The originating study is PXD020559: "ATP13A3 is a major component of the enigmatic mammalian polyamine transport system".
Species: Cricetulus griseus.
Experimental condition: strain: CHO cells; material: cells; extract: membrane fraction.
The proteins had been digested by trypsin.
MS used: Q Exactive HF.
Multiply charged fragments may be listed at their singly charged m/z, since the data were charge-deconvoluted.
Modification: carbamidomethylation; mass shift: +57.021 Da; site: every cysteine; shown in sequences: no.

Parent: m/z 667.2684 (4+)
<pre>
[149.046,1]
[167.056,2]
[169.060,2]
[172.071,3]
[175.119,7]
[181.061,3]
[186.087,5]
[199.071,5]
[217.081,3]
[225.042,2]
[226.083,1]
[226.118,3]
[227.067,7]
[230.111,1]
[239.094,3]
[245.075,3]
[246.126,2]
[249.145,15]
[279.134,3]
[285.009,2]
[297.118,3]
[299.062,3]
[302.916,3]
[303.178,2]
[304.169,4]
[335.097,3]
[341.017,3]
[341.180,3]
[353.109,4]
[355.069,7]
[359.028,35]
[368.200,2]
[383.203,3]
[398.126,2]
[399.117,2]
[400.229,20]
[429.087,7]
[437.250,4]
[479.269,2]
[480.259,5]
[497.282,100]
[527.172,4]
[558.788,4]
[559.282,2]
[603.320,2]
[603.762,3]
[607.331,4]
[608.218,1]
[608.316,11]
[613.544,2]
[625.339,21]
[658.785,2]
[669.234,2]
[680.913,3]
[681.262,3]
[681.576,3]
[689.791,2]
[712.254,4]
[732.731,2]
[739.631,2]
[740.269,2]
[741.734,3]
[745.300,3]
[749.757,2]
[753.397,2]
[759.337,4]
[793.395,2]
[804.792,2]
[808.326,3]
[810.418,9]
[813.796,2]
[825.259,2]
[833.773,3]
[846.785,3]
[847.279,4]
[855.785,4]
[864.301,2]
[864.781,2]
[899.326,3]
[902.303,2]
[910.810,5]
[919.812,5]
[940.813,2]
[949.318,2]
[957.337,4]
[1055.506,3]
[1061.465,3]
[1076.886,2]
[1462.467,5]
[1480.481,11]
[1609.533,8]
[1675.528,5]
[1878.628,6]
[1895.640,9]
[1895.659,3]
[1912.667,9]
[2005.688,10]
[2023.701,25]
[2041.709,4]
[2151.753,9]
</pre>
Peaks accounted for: 497.282 [y4] | 2023.701 [b18-H2O] | 625.339 [y5] | 400.229 [y3] | 249.145 [y4(2+)] | 608.316 [y5-NH3] | 810.418 [y7] | 2151.753 [b19-H2O] | 1895.640 [b17-H2O] | 1609.533 [b14-H2O] | 175.119 [y1] | 227.067 [b2-H2O] | 919.812 [b16-H2O(2+)] | 186.087 [internal QG] | 480.259 [y4-NH3] | 855.785 [b15-H2O(2+)] | 957.337 [b17(2+)] | 2041.709 [b18] | 527.172 [b5-H2O] | 383.203 [y3-NH3] | 603.762 [y10(2+)] | 217.081 [a2] | 245.075 [b2] | 745.300 [y13-NH3(2+)] | 899.326 [b8-H2O] | 226.118 [internal QP] | 172.071 [internal GN] | 793.395 [y7-NH3] | 479.269 [y4-H2O] | 864.781 [b15(2+)] | 753.397 [y6] | 1076.886 [b19-NH3(2+)] | 689.791 [y12(2+)] | 398.126 [b4-H2O] | 303.178 [y2] | 399.117 [b4-NH3] | 230.111 [internal TQ]
Candidate: EDGNEEDKENQGDETQGQQPPQR + a calcium ion in place of two protons (+37.947 Da) (site open)
Estimated confidence: 0.90